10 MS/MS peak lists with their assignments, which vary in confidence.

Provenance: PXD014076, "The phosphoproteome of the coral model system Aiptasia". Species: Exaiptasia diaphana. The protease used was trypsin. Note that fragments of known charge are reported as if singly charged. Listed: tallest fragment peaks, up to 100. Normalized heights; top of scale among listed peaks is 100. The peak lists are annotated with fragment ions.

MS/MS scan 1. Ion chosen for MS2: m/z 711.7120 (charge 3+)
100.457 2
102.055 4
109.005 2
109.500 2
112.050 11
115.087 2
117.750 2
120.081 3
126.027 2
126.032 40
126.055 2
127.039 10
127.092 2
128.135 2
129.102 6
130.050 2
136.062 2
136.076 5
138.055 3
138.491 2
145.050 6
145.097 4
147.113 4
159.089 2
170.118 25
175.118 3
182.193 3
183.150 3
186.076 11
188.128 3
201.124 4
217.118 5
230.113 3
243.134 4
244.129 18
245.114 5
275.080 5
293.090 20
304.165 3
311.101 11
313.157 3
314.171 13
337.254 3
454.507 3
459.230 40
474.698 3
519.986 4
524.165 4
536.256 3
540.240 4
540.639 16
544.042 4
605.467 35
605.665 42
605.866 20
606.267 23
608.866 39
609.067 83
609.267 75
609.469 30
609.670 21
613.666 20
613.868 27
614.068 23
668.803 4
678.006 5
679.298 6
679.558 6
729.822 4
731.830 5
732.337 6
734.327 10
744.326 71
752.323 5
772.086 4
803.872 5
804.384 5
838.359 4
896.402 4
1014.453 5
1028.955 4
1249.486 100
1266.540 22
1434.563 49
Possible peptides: not identified

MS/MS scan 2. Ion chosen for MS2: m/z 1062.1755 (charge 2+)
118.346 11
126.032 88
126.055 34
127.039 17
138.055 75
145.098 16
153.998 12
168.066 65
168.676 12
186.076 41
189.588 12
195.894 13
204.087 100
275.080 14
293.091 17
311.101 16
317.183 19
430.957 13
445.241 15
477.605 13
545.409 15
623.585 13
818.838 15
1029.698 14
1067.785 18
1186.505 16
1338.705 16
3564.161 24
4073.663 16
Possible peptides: unassigned

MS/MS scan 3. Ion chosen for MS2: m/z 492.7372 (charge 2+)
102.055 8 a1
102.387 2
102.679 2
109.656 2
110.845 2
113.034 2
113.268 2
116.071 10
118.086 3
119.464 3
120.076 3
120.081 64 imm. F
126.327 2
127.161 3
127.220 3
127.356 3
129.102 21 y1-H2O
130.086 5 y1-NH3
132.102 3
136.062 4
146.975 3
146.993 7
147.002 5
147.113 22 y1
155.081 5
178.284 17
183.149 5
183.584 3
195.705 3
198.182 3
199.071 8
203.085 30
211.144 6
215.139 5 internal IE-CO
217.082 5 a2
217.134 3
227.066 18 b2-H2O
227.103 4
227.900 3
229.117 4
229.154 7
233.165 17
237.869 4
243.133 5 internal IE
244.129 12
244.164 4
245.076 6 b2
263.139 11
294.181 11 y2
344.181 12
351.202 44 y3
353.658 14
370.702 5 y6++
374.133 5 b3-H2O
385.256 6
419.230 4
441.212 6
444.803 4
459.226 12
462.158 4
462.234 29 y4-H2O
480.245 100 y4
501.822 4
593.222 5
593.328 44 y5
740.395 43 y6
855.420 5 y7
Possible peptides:
#1 EDFIEGFK (99%)

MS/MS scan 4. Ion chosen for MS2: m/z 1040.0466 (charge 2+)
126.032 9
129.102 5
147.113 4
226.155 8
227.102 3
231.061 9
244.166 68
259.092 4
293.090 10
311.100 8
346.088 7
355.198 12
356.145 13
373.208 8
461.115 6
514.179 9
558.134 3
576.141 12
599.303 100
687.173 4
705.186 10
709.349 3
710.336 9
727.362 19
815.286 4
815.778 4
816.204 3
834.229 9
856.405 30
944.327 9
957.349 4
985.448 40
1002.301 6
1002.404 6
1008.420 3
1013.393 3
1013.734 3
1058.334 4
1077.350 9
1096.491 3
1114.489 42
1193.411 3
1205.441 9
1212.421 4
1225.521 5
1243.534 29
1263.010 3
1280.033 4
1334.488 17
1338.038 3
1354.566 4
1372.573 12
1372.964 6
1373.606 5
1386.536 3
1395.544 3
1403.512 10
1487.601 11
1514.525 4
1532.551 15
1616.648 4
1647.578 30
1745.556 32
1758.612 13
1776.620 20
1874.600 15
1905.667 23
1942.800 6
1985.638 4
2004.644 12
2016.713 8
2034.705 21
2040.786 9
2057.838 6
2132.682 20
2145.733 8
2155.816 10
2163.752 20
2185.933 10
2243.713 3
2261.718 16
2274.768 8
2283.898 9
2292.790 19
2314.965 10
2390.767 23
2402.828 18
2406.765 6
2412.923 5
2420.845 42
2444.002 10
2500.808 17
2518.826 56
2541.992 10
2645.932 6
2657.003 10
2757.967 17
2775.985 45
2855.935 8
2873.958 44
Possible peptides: not identified

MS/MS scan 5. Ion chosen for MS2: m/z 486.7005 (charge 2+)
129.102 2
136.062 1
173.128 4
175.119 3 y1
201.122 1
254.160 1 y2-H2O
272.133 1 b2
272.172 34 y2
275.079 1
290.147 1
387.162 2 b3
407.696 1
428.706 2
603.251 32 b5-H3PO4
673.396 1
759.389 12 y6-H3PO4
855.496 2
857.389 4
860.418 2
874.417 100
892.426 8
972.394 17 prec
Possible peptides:
#1 DRDFS[Phospho]PR (85%)

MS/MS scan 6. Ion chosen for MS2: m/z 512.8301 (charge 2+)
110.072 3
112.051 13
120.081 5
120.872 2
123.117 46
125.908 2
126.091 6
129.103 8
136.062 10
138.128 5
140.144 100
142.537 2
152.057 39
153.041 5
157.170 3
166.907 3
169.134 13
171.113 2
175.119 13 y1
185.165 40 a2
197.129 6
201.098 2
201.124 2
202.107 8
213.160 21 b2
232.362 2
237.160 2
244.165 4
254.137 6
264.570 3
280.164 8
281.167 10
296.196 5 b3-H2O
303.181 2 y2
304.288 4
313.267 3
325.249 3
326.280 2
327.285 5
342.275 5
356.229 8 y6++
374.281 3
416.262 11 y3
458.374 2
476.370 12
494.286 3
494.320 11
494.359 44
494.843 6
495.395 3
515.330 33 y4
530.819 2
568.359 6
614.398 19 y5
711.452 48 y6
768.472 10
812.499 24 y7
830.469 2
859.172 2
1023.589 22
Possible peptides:
#1 LVTPVVLQR (98%)

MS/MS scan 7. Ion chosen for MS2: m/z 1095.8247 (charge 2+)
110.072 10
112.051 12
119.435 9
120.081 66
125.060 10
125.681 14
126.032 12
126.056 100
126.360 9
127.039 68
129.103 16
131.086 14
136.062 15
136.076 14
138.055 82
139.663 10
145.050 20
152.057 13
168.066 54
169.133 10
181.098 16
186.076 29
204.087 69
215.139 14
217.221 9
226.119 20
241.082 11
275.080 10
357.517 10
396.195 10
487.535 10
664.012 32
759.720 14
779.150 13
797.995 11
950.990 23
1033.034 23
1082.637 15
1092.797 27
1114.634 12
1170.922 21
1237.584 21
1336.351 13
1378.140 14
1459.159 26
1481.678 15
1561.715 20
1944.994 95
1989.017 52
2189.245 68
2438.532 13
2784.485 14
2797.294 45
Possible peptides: no peptide assigned

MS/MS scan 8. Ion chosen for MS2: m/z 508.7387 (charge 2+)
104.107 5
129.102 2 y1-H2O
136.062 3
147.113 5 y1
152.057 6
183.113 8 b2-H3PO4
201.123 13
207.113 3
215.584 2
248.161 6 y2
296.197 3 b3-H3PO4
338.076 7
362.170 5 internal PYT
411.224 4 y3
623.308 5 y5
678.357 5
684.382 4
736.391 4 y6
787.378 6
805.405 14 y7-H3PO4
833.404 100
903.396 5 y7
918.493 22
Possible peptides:
#1 LS[Phospho]LDPYTK (98%)

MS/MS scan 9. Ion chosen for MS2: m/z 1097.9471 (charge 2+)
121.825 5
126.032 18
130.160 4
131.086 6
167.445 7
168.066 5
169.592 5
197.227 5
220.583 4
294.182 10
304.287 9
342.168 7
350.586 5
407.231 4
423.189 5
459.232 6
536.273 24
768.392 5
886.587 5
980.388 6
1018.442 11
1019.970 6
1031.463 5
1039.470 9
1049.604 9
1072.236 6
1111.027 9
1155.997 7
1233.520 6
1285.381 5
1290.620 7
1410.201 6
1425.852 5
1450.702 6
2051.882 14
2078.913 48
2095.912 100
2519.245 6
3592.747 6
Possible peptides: none found

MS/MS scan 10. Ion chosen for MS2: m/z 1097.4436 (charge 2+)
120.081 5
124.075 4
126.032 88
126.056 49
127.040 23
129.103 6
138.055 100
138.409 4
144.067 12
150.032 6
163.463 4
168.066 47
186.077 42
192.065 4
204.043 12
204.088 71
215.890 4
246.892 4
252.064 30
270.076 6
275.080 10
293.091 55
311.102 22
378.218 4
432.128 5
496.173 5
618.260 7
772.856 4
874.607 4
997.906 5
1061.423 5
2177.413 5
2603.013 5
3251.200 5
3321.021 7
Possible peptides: unidentified